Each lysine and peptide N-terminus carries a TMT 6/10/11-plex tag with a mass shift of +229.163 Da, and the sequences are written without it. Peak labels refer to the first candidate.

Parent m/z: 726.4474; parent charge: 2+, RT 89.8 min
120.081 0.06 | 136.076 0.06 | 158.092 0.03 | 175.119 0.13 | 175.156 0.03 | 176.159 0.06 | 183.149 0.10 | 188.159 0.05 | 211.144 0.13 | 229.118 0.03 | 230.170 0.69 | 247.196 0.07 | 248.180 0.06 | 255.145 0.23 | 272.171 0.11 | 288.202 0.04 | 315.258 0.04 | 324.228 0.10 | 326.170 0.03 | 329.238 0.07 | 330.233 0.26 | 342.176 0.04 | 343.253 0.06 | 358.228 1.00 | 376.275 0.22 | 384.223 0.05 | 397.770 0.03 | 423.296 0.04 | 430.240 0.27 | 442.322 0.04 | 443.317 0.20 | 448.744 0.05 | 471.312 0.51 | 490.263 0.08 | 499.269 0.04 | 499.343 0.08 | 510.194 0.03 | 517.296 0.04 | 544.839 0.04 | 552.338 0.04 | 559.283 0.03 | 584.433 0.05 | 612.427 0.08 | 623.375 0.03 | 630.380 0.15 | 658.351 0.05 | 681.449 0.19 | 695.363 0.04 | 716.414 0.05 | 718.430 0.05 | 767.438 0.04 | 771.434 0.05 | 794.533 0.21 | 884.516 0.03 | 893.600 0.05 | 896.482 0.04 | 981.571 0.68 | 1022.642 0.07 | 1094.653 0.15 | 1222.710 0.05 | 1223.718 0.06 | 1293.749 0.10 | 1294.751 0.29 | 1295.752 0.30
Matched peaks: y1 +R = 175.119; y2 +P = 272.171; y4 +AS = 430.240; y5 +E = 559.283; y6 +V = 658.351; y7 +L = 771.434; y8 +L = 884.516; y9 +P = 981.571; y10 +I = 1094.653; b1 +Q = 358.228; b2 +I = 471.312; b4 +PL = 681.449; b5 +L = 794.533; b6 +V = 893.600; b7 +E = 1022.642; y1-NH3 = 158.092; y2-NH3 = 255.145; y3-NH3 = 342.176; a1 = 330.233; a2 = 443.317; int(IP-CO) = 183.149; int(IP) = 211.144; int(VE) = 229.118; int(IPL) = 324.228; int(PLLV) = 423.296; int(PLLVE) = 552.338; int(PLLVEA) = 623.375; whole tag = 230.170
What it could be:
* QIPLLVEASPR [highly likely]
Modifications: only the fixed ones | Share of listed intensity explained: 68% | Backbone bonds with an ion: 9 of 10 | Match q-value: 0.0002 | Order not shown by the fragments: A8-S9

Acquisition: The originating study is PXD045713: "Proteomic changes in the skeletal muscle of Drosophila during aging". Organism of origin: Drosophila melanogaster. The digesting enzyme was trypsin. Fragmentation by HCD; spectra measured on Orbitrap Fusion.